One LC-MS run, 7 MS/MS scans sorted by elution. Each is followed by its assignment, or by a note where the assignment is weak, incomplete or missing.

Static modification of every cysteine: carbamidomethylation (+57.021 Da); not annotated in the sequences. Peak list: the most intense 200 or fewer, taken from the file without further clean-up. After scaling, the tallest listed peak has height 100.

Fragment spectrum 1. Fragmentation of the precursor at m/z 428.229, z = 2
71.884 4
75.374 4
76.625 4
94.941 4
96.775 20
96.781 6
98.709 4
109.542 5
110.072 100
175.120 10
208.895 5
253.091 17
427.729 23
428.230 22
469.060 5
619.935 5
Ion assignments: 175.120 [y1]; 253.091 [b2]; 428.230 [precursor 2+]; 110.072 [immonium H]
Best candidate: DHILAMR 0.80

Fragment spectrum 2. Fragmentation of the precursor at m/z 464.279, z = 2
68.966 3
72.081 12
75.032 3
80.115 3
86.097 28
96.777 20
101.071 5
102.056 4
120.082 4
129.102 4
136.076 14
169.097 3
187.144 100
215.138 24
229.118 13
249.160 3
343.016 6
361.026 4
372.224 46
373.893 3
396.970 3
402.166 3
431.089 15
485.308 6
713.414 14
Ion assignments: 372.224 [y4]; 485.308 [y5]; 713.414 [y7]; 215.138 [b2]; 129.102 [y1-H2O]; 187.144 [a2]; 169.097 [int PA]; 229.118 [int VE]; 72.081 [immonium V]; 86.097 [immonium L/I]; 102.056 [immonium E]
Best candidate: TIVEIPAGK 0.90
Explained intensity: 74%
Residues the ladder does not order: T1-I2, V3-E4, P6-K9

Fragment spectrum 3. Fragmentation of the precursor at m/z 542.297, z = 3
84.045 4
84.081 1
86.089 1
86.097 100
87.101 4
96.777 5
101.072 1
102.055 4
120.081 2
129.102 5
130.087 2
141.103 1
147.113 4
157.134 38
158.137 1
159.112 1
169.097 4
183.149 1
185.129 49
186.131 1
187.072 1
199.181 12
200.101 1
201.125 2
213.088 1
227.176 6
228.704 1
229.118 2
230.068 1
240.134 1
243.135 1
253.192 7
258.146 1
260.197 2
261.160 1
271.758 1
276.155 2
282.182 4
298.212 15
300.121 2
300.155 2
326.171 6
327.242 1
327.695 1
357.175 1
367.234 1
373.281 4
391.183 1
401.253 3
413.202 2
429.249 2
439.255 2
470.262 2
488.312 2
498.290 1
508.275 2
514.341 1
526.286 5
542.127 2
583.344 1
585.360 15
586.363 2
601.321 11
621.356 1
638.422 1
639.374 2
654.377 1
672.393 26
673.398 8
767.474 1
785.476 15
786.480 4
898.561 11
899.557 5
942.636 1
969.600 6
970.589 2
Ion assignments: 147.113 [y1]; 276.155 [y2]; 391.183 [y3]; 601.321 [y5]; 185.129 [b2]; 298.212 [b3]; 583.344 [b6]; 129.102 [y1-H2O]; 130.087 [y1-NH3]; 258.146 [y2-H2O]; 157.134 [a2]; 187.072 [int DA]; 199.181 [int II-CO]; 200.101 [int AQ]; 201.125 [int ID-CO]; 227.176 [int II]; 229.118 [int ID]; 243.135 [int LE]; 300.155 [int IDA]; 326.171 [int PID]; 84.045 [immonium E-H2O]; 84.081 [immonium K-NH3]; 86.097 [immonium L/I]; 101.072 [immonium Q]; 102.055 [immonium E]; 87.101 [immonium L/I isotope]; 158.137 [a2 isotope]; 186.131 [b2 isotope]
Best candidate: AIIDAVLEAQPIDEK 0.98
Explained intensity: 62%
Residues the ladder does not order: A1-I2, D4-V6, L7-Q10, P11-I12
Probably co-isolated: IALLSPDLLK/2 at m/z 541.85, with 260.197 [y2]; 373.281 [y3]; 585.360 [y5]; 672.393 [y6]; 785.476 [y7]; 898.561 [y8]; 969.600 [y9]

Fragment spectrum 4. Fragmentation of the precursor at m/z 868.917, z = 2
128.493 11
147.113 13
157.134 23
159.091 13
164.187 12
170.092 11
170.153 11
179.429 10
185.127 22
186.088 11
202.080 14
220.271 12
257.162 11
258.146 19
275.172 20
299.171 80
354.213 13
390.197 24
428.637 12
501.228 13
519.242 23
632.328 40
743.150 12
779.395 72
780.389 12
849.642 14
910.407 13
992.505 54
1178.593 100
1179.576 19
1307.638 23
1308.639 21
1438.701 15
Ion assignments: 147.113 [y1]; 275.172 [y2]; 390.197 [y3]; 519.242 [y4]; 632.328 [y5]; 779.395 [y6]; 992.505 [y8]; 1178.593 [y9]; 1307.638 [y10]; 185.127 [b2]; 299.171 [b3]; 257.162 [y2-H2O]; 258.146 [y2-NH3]; 501.228 [y4-H2O]; 157.134 [a2]; 186.088 [int AN]; 159.091 [immonium W]; 1308.639 [y10 isotope]
Best candidate: LANMEWNVFLEDQK 0.99
Explained intensity: 75%
Residues the ladder does not order: L1-A2, N7-V8

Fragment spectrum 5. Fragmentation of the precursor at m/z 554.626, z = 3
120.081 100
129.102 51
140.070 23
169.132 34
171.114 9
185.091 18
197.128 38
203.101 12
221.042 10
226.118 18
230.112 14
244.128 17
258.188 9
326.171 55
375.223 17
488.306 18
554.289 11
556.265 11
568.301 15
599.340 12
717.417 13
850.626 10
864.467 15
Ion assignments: 375.223 [y3]; 488.306 [y4]; 717.417 [y6]; 864.467 [y7]; 556.265 [b5]; 599.340 [y5-NH3]; 203.101 [a2]; 326.171 [int PVE]; 568.301 [int PVELE]; 120.081 [immonium F]
Best candidate: ETPVELEFTQIDKL 0.90
Explained intensity: 51%
Residues the ladder does not order: E1-E5, L6-E7, T9-Q10, D12-L14

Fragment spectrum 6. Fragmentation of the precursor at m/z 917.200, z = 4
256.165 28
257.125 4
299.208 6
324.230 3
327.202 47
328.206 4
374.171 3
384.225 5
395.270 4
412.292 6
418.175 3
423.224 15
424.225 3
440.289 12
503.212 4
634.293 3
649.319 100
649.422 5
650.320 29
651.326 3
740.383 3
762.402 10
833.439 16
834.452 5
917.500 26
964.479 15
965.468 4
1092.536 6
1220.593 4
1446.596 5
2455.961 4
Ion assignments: 423.224 [y3]; 649.319 [y5]; 762.402 [y6]; 833.439 [y7]; 964.479 [y8]; 1092.536 [y9]; 1220.593 [y10]; 256.165 [b3]; 327.202 [b4]; 440.289 [b5]; 299.208 [a4]; 412.292 [a5]; 257.125 [int QQ]; 374.171 [int PEF]; 503.212 [int PEFE]; 328.206 [b4 isotope]; 424.225 [y3 isotope]; 650.320 [y5 isotope]; 651.326 [y5 2nd isotope]
Best candidate: AALAIGADGVMAEVHPDPSVALSDSAQQMAIPEFEK 0.90
Explained intensity: 82%
Residues the ladder does not order: A1-L3, G6-A26, P32-E33, F34-K36

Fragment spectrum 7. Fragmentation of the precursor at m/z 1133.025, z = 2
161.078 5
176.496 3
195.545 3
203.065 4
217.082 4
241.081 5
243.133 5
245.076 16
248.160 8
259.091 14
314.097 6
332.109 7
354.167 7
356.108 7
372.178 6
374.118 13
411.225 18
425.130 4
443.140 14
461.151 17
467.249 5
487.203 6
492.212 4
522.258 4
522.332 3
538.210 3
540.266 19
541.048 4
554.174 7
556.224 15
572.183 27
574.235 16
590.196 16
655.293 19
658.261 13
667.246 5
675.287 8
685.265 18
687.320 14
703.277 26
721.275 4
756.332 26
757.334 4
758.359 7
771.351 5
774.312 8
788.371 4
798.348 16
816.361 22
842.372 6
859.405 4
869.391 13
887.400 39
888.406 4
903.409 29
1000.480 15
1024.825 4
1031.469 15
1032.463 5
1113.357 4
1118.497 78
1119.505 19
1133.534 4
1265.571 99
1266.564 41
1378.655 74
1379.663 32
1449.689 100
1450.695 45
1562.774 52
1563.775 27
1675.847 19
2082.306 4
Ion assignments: 248.160 [y2]; 411.225 [y3]; 540.266 [y4]; 655.293 [y5]; 903.409 [y7]; 1031.469 [y8]; 1118.497 [y9]; 1265.571 [y10]; 1378.655 [y11]; 1449.689 [y12]; 1562.774 [y13]; 1675.847 [y14]; 217.082 [b2]; 332.109 [b3]; 461.151 [b4]; 590.196 [b5]; 703.277 [b6]; 816.361 [b7]; 887.400 [b8]; 1000.480 [b9]; 522.258 [y4-H2O]; 314.097 [b3-H2O]; 443.140 [b4-H2O]; 572.183 [b5-H2O]; 685.265 [b6-H2O]; 798.348 [b7-H2O]; 869.391 [b8-H2O]; 675.287 [a6]; 788.371 [a7]; 859.405 [a8]; 203.065 [int SD]; 241.081 [int EE-H2O]; 243.133 [int EL]; 245.076 [int DE]; 259.091 [int EE]; 354.167 [int EEL-H2O]; 356.108 [int DEE-H2O]; 372.178 [int EEL]; 374.118 [int DEE]; 487.203 [int DEEL]; 492.212 [int QFTD]; 888.406 [b8 isotope]; 1119.505 [y9 isotope]; 1266.564 [y10 isotope]; 1379.663 [y11 isotope]; 1450.695 [y12 isotope]; 1563.775 [y13 isotope]
Best candidate: ESDEELLALFSQFTDEYTK 0.99
Explained intensity: 85%
Residues the ladder does not order: E1-S2, F13-T14, T18-K19

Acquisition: The study's record names Escherichia coli and Bacillus subtilis subsp. subtilis 6051-HGW. Conditions of this sample: strain: ATCC 6051; material: cells; medium: Bacillus minimal medium with glucose; treatment: glucose-2-13C labeling; dose: 0% 13C2 glucose (natural abundance). The peptides result from digestion with trypsin. Spectra were acquired by HCD fragmentation; the instrument was Q Exactive Plus.